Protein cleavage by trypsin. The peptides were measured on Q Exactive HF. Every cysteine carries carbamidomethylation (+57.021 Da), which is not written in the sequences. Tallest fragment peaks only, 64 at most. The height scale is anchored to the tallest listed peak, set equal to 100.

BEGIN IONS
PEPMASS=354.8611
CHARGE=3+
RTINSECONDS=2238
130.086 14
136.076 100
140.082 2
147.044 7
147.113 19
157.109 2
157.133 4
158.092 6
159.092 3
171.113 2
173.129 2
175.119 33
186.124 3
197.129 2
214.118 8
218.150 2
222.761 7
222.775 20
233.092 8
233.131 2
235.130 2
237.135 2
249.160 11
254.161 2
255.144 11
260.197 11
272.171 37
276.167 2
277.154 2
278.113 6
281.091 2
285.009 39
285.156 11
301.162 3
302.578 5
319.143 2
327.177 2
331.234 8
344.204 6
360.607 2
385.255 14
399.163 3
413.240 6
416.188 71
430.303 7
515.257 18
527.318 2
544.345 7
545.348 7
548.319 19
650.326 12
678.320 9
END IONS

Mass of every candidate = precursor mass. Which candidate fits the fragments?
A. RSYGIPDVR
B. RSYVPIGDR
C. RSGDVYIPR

Chosen: C (RSGDVYIPR). Matches (b and y ions) = 1 for A, 1 for B and 8 for C.

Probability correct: 99%
Labelled peaks: [(175.119, "y1"), (272.171, "y2"), (385.255, "y3"), (548.319, "y4"), (301.162, "b3"), (416.188, "b4"), (515.257, "b5"), (678.320, "b6"), (157.109, "y1-H2O"), (158.092, "y1-NH3"), (254.161, "y2-H2O"), (255.144, "y2-NH3"), (399.163, "b4-NH3"), (650.326, "a6"), (249.160, "int(YI-CO)"), (277.154, "int(YI)"), (136.076, "imm. Y")]